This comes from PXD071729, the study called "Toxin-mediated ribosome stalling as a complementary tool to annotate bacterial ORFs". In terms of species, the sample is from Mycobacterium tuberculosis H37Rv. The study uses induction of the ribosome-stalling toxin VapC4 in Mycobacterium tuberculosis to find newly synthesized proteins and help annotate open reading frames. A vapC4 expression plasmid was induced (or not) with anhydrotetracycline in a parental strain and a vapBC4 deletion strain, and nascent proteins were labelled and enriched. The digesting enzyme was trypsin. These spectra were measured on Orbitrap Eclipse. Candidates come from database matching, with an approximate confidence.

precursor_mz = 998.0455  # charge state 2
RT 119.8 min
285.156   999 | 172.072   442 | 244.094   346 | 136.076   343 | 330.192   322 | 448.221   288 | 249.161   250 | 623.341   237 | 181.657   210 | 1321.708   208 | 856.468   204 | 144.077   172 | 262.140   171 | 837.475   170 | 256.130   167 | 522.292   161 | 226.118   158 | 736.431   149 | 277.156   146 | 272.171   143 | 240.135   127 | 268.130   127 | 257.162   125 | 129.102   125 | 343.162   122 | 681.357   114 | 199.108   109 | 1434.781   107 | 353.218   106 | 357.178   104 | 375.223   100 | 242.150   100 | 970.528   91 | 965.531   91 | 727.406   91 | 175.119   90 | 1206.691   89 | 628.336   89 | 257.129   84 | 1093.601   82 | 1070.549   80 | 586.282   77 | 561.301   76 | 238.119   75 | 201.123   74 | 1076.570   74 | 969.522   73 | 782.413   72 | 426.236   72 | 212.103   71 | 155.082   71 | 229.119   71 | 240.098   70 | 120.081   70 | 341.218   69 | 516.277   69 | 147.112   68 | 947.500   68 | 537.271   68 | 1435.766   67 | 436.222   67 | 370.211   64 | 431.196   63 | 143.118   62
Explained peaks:
* 120.081 = immonium F
* 129.102 = y(1)-H2O
* 136.076 = immonium Y
* 144.077 = a(2)
* 147.112 = y(1)
* 172.072 = b(2)
* 201.123 = internal-ID-CO
* 229.119 = internal-ID
* 242.150 = internal-LQ
* 249.161 = internal-IY-CO
* 257.162 = a(3)
* 262.140 = y(2)
* 268.130 = b(3)-NH3
* 277.156 = internal-IY
* 285.156 = b(3)
* 357.178 = internal-DLQ
* 370.211 = internal-LQQ
* 375.223 = y(3)
* 431.196 = b(4)-NH3
* 448.221 = b(4)
* 522.292 = y(4)
* 561.301 = b(5)
* 623.341 = y(5)
* 736.431 = y(6)
* 837.475 = y(7)
* 965.531 = y(8)
* 1076.570 = y(9)-NH3
* 1093.601 = y(9)
* 1206.691 = y(10)
* 1321.708 = y(11)
* 1434.781 = y(12)
Rank 1: NGIYIIDLQQTLTFIDK
Probability correct: 0.99
Also possible: none
Mods: none | Monoisotopic mass: 1994.0724 Da | Error: +2.0 ppm | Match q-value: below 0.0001 | From protein: Small ribosomal subunit protein uS2 (rpsB, P9WH39) | Species: Mycobacterium tuberculosis | Stretches of unproven order: N1-G2